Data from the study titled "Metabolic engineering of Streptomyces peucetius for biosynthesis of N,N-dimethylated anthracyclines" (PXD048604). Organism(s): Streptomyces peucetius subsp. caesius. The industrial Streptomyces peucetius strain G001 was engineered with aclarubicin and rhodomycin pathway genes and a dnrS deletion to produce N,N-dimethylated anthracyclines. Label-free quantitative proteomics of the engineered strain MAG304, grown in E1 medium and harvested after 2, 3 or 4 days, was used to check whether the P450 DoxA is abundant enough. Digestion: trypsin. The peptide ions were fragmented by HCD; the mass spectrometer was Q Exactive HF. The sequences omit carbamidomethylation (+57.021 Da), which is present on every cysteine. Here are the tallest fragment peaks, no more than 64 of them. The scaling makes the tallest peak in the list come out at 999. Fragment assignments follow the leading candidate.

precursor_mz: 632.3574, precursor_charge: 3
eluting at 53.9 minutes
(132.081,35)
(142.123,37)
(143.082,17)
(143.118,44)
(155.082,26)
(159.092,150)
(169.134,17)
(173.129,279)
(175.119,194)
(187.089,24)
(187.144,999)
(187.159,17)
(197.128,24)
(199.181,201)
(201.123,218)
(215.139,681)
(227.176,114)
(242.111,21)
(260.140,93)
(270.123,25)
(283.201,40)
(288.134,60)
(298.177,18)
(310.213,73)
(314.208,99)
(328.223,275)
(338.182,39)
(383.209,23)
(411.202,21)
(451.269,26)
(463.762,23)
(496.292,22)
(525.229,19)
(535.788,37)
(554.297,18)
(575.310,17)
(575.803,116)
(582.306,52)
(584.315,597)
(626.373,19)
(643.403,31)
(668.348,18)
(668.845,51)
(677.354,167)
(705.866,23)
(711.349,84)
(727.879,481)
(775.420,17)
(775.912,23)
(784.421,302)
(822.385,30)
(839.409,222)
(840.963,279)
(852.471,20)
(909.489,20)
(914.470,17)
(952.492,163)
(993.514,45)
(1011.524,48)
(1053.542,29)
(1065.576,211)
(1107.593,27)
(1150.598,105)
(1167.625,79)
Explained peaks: 175.119 is y1 +R, 643.403 is y5, 463.762 is y8++ +GPE, 535.788 is y10++ +GS, 1167.625 is y11 +P, 584.315 is y11++, 677.354 is y12++ +W, 727.879 is y13++ +T, 784.421 is y14++ +I, 840.963 is y15++ +L, 215.139 is b2 +TL, 328.223 is b3 +L, 626.373 is y5-NH3, 852.471 is y7-NH3, 909.489 is y8-NH3, 1053.542 is y10-NH3, 1150.598 is y11-NH3, 575.310 is y11-H2O++, 575.803 is y11-NH3++, 668.348 is y12-H2O++, 668.845 is y12-NH3++, 775.420 is y14-H2O++, 775.912 is y14-NH3++, 197.128 is b2-H2O, 310.213 is b3-H2O, 187.144 is a2, 155.082 is internal-PG, 199.181 is internal-LL-CO, 227.176 is internal-LL, 242.111 is internal-PGS, 260.140 is internal-TW-CO, 270.123 is internal-TW-H2O, 288.134 is internal-TW, 525.229 is internal-PGSGPE, 159.092 is immonium W
Top hit: TLLITWPGSGPENVVRR (prob. 0.99)
Theoretical neutral mass: 1894.0425 Da | Cleavages seen: 9 of 16
Probably co-isolated: TVLIQEMIYR [z=2] - 201.123 is b2, 314.208 is b3, 338.182 is y2, 451.269 is y3, 582.306 is y4, 711.349 is y5, 839.409 is y6, 952.492 is y7, 1065.576 is y8